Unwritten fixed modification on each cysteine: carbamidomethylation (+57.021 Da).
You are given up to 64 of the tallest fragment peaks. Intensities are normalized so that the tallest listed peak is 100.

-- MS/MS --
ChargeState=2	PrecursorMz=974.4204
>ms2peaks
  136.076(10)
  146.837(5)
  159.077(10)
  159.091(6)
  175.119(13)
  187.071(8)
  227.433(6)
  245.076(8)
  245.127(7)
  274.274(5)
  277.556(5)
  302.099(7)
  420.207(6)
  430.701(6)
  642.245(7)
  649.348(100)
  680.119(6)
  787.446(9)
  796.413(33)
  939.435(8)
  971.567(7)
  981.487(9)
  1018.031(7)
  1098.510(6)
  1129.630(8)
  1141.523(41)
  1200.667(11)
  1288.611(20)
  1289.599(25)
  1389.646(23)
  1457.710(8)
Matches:
- DADEQTFCNAFPFMVR (confidence 99%)
Mass error: -1.5 ppm
Explained intensity: 67%
Bonds covered: 9 of 15
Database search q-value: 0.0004
Precursor neutral mass: 1946.826 Da
Explained peaks: 649.348: y5; 1141.523: y9; 796.413: y6; 1389.646: y11; 1288.611: y10; 175.119: y1; 159.077: a2; 981.487: y8; 245.076: internal DE; 187.071: b2; 642.245: b6-H2O; 245.127: internal FP; 302.099: b3

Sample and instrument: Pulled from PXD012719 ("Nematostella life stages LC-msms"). Source organism: Nematostella vectensis. Digestion of the proteins employed trypsin. Note that the instrument was Q Exactive. Processing: isotope clusters collapsed and converted to charge 1; other peaks left as measured.